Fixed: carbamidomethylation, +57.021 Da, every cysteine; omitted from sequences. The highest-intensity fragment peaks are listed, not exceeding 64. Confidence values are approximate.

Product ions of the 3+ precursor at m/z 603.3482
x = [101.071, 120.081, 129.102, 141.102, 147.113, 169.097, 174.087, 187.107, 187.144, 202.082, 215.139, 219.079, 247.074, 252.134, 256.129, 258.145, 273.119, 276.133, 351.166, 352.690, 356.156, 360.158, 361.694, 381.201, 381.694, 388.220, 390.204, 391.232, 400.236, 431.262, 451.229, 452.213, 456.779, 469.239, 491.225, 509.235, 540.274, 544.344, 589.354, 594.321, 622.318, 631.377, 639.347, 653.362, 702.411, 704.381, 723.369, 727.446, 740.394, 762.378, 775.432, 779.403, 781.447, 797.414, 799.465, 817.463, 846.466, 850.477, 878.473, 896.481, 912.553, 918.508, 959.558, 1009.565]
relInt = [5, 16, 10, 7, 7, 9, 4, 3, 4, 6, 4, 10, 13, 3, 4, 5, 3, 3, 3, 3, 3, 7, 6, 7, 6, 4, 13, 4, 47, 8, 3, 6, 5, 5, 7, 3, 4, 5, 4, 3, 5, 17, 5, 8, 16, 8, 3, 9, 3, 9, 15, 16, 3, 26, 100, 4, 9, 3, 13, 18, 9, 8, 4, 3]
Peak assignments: a_1 at 101.071, y_1-H2O at 129.102, int. PA-CO at 141.102, y_1 at 147.113, int. PA at 169.097, int. LT-CO at 187.144, int. LT at 215.139, int. PAS at 256.129, int. TGV at 258.145, b_4-NH3 at 351.166, y_8-H2O++ at 391.232, y_8++ at 400.236, y_4 at 431.262, b_5-H2O at 451.229, b_5-NH3 at 452.213, y_9++ at 456.779, b_5 at 469.239, b_6-NH3 at 509.235, int. PASLGN at 540.274, y_5 at 544.344, b_7-NH3 at 622.318, y_6 at 631.377, b_7 at 639.347, y_7 at 702.411, b_8-NH3 at 723.369, b_8 at 740.394, b_9-H2O at 779.403, y_8-H2O at 781.447, b_9 at 797.414, y_8 at 799.465, b_10-H2O at 878.473, b_10 at 896.481, y_9 at 912.553, b_11 at 1009.565
Rank 1: QPAATGLTGVLPASLGNLK
Match probability: 99%
Not ruled out: none
Modifications: none; Formula: C80H138N22O25; Precursor error: +1.3 ppm; Backbone bonds with an ion: 11 of 18; From protein: Uncharacterized protein (AXG93_1774s1250, A0A176W3H7); Location: 273-291; Precursor neutral mass: 1807.023 Da

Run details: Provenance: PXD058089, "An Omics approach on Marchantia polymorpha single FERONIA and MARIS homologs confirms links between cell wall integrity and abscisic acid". Sampled organism(s): Marchantia polymorpha. Experimental condition: run type: fraction series; material: thallus with rhizoids; pooled conditions: Tak-1, Tak-2, Mpfer-1, Mpmri-1; extract: strong cation exchange fractionation; fraction: SCX fraction 5. Protease used: trypsin. MS instrument: Q Exactive Plus | fragmentation: HCD.